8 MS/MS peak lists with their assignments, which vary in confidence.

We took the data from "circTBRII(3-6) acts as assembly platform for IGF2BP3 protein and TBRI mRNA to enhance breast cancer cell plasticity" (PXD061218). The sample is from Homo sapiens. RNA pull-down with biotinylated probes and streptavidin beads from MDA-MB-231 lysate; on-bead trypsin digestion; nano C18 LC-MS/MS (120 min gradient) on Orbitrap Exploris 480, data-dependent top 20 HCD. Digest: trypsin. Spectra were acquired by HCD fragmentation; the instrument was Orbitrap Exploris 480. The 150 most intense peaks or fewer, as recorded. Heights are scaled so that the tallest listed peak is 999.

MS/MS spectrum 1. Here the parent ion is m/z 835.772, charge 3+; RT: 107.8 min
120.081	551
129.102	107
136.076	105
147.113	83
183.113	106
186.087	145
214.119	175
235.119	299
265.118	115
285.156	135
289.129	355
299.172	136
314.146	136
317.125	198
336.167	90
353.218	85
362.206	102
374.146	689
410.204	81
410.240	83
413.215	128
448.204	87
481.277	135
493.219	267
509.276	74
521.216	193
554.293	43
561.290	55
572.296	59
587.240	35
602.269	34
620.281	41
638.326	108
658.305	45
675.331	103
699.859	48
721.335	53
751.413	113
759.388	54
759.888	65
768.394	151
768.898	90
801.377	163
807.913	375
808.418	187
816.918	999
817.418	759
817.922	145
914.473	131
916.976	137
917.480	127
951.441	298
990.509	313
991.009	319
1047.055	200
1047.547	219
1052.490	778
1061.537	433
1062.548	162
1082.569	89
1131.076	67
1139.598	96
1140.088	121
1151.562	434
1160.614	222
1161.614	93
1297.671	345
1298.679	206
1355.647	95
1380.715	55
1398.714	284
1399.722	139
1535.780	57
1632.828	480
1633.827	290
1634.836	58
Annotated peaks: {"638.326": "y5", "751.413": "y6", "914.473": "y7", "1061.537": "y8", "1160.614": "y9", "1297.671": "y10", "1398.714": "y11", "699.859": "y11^2", "1535.780": "y12", "768.394": "y12^2", "1632.828": "y13", "816.918": "y13^2", "916.976": "y15^2", "990.509": "y16^2", "1047.055": "y17^2", "1082.569": "y18^2", "1139.598": "y19^2", "413.215": "b5", "554.293": "b11^2", "572.296": "y9-NH3^2", "1380.715": "y11-H2O", "759.388": "y12-H2O^2", "759.888": "y12-NH3^2", "807.913": "y13-H2O^2", "1131.076": "y19-NH3^2", "509.276": "b6-NH3", "186.087": "internal-NA", "214.119": "internal-VN", "235.119": "internal-PH", "285.156": "internal-AVN", "299.172": "internal-NAL", "336.167": "internal-PHT", "362.206": "internal-LFT", "120.081": "imm(F)", "136.076": "imm(Y)", "768.898": "y12^2 isotope", "808.418": "y13-H2O^2 isotope", "817.418": "y13^2 isotope", "817.922": "y13^2 2nd isotope", "917.480": "y15^2 isotope", "991.009": "y16^2 isotope", "1062.548": "y8 isotope", "1161.614": "y9 isotope", "1298.679": "y10 isotope", "1399.722": "y11 isotope", "1633.827": "y13 isotope", "1634.836": "y13 2nd isotope"}
Hits:
1. GAVNALFTVPHTHVFYLTQSFR, high, 99%
Calculated mass: 2504.2965 Da | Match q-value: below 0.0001

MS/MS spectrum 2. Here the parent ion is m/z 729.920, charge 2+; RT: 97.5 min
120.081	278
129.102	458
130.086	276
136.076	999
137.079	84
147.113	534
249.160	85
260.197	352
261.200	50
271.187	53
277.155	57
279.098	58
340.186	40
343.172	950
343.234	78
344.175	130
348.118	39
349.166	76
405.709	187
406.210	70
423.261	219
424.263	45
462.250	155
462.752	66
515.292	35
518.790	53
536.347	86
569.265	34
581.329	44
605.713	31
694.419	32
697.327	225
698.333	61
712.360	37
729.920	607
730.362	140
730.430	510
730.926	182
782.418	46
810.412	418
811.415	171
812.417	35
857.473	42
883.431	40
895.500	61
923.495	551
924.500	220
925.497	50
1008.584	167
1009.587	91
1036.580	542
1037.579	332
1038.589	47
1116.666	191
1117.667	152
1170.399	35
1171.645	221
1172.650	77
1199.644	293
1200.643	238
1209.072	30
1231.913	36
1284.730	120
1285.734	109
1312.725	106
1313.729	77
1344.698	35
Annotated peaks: {"147.113": "y1", "260.197": "y2", "423.261": "y3", "536.347": "y4", "1116.666": "y10", "343.172": "b3", "569.265": "b5", "697.327": "b7", "349.166": "b7^2", "810.412": "b8", "405.709": "b8^2", "923.495": "b9", "462.250": "b9^2", "1036.580": "b10", "518.790": "b10^2", "1199.644": "b11", "1312.725": "b12", "129.102": "y1-H2O", "130.086": "y1-NH3", "1284.730": "y12-H2O", "782.418": "a8", "895.500": "a9", "1008.584": "a10", "1171.645": "a11", "729.920": "precursor^2", "249.160": "internal-LY-CO", "277.155": "internal-LY", "581.329": "internal-PEAGLL", "136.076": "imm(Y)", "137.079": "imm(Y) isotope", "261.200": "y2 isotope", "344.175": "b3 isotope", "406.210": "b8^2 isotope", "424.263": "y3 isotope", "462.752": "b9^2 isotope", "698.333": "b7 isotope", "811.415": "b8 isotope", "812.417": "b8 2nd isotope", "924.500": "b9 isotope", "925.497": "b9 2nd isotope", "1009.587": "a10 isotope", "1037.579": "b10 isotope", "1038.589": "b10 2nd isotope", "1117.667": "y10 isotope", "1172.650": "a11 isotope", "1200.643": "b11 isotope", "1285.734": "y12-H2O isotope", "1313.729": "b12 isotope"}
Hits:
1. RADPEAGLLLYLK, high, 99%
Calculated mass: 1457.8242 Da | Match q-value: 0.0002

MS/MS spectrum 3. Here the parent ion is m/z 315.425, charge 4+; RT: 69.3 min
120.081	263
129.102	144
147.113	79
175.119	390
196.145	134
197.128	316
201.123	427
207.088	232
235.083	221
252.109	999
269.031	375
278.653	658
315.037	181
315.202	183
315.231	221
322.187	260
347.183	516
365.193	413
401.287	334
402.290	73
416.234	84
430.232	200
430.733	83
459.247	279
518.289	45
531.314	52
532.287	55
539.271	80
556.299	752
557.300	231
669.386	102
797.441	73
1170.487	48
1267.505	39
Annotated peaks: {"175.119": "y1", "322.187": "y2", "459.247": "y3", "556.299": "y4", "278.653": "y4^2", "669.386": "y5", "797.441": "y6", "252.109": "b2", "365.193": "b3", "539.271": "y4-NH3", "235.083": "b2-NH3", "347.183": "b3-H2O", "120.081": "imm(F)", "557.300": "y4 isotope"}
Hits:
1. HNLPQLPHFR, high, 99%
Calculated mass: 1257.6731 Da | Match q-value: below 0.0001

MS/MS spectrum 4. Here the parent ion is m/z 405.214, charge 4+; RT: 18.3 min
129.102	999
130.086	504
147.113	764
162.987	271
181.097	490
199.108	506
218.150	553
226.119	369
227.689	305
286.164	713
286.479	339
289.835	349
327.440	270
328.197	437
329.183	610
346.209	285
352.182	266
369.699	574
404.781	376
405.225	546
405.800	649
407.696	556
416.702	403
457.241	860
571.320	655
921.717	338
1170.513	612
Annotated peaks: {"147.113": "y1", "218.150": "y2", "346.209": "y3", "571.320": "y5", "286.164": "y5^2", "199.108": "b2", "129.102": "y1-H2O", "130.086": "y1-NH3", "328.197": "y3-H2O", "329.183": "y3-NH3", "457.241": "y4-NH3", "181.097": "b2-H2O", "226.119": "internal-QP"}
Hits:
1. TPHQKPTEQPQQAK, fairly high, 90%
Calculated mass: 1616.8271 Da | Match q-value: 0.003

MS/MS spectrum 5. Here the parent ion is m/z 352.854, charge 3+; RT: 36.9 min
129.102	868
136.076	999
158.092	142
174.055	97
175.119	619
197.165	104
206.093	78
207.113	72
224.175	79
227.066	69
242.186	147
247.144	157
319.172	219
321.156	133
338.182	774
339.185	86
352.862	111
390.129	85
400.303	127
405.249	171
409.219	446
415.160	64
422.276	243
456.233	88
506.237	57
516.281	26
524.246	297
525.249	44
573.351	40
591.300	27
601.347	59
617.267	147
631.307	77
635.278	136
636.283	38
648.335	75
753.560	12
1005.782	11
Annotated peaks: {"175.119": "y1", "338.182": "y2", "409.219": "y3", "524.246": "y4", "242.186": "b2", "405.249": "b3", "648.335": "b5", "158.092": "y1-NH3", "321.156": "y2-NH3", "506.237": "y4-H2O", "635.278": "y5-NH3", "224.175": "b2-H2O", "516.281": "b4-NH3", "631.307": "b5-NH3", "136.076": "imm(Y)", "339.185": "y2 isotope", "525.249": "y4 isotope", "636.283": "y5-NH3 isotope"}
Hits:
1. KIYQDAYR, high, 99%
Calculated mass: 1055.5400 Da | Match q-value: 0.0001

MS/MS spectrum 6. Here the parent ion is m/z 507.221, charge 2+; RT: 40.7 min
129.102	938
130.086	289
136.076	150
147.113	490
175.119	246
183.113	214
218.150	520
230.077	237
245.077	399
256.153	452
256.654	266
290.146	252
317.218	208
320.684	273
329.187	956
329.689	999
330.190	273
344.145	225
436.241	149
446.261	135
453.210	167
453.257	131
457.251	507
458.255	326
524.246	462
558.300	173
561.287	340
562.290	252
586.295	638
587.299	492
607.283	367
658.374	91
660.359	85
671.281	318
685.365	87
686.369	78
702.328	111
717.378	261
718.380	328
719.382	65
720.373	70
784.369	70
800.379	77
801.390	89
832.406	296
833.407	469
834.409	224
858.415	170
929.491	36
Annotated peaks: {"175.119": "y1", "290.146": "y2", "453.210": "y3", "524.246": "y4", "671.281": "y5", "784.369": "y6", "230.077": "b3", "607.283": "y5-CH4SO", "136.076": "imm(Y)"}
Hits:
1. GGDLM(+15.99)AYDR, high, 99%
Calculated mass: 1012.4284 Da | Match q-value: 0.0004

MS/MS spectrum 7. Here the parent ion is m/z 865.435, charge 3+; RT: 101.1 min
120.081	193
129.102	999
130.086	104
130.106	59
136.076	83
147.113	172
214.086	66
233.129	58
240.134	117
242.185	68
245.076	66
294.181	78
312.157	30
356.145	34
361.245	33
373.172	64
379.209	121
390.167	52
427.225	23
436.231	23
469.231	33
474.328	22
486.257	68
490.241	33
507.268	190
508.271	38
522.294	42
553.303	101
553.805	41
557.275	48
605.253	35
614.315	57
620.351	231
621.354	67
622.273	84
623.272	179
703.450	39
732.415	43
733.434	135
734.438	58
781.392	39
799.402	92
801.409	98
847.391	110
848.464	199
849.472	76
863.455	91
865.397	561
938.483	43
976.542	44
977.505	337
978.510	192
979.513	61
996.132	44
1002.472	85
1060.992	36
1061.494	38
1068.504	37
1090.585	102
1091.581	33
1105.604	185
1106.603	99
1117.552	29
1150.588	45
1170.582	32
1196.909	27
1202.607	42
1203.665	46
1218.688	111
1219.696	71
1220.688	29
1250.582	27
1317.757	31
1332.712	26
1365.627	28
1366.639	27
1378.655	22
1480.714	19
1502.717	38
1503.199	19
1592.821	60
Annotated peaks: {"147.113": "y1", "361.245": "y3", "474.328": "y4", "732.415": "y6", "863.455": "y7", "976.542": "y8", "1090.585": "y9", "1203.665": "y10", "1332.712": "y11", "1592.821": "y13", "1150.588": "y19^2", "1002.472": "b8", "1060.992": "b17^2", "1117.552": "b18^2", "129.102": "y1-H2O", "130.086": "y1-NH3", "242.185": "y2-H2O", "938.483": "b8-CH4SO", "379.209": "internal-HLQ", "390.167": "internal-PYE", "120.081": "imm(F)", "136.076": "imm(Y)", "130.106": "y1-H2O isotope", "1061.494": "b17^2 isotope", "1091.581": "y9 isotope"}
Hits:
1. FM(+15.99)NSHLQKPYEINLMEELTLK, high, 99%
Calculated mass: 2593.2920 Da | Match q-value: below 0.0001

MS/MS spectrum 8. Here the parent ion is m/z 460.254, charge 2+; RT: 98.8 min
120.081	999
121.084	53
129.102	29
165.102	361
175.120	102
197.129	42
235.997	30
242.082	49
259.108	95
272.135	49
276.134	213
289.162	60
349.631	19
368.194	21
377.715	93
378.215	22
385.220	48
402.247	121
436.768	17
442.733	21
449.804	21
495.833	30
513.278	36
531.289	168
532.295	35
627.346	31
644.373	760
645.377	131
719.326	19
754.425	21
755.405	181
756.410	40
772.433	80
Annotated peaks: {"175.120": "y1", "289.162": "y2", "402.247": "y3", "644.373": "y5", "772.433": "y6", "276.134": "b2", "272.135": "y2-NH3", "385.220": "y3-NH3", "627.346": "y5-NH3", "754.425": "y6-H2O", "755.405": "y6-NH3", "377.715": "y6-H2O^2", "259.108": "b2-NH3", "120.081": "imm(F)", "121.084": "imm(F) isotope", "378.215": "y6-H2O^2 isotope", "645.377": "y5 isotope", "756.410": "y6-NH3 isotope"}
Hits:
1. FQEIINR, medium, 70%
2. FQIEINR, very low, 30%
These differ by one swap of neighbours.